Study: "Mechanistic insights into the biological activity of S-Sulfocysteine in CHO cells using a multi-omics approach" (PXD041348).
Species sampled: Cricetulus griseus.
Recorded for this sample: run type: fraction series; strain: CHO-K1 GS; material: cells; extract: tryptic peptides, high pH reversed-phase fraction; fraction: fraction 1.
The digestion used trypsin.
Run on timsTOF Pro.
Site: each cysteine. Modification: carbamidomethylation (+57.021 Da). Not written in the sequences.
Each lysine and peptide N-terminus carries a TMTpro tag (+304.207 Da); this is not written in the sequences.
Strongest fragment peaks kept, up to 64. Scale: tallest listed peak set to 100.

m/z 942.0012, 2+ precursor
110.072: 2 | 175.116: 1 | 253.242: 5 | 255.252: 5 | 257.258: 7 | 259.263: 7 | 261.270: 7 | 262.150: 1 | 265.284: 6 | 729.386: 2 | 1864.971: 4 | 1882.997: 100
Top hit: GGEVLHQEPVGVDSR (0.60)
Fragment matches:
110.072: 2 imm H | 175.116: 1 y1 | 253.242: 5 none | 255.252: 5 none | 257.258: 7 none | 259.263: 7 none | 261.270: 7 none | 262.150: 1 y2 | 265.284: 6 none | 729.386: 2 y7 | 1864.971: 4 none | 1882.997: 100 prec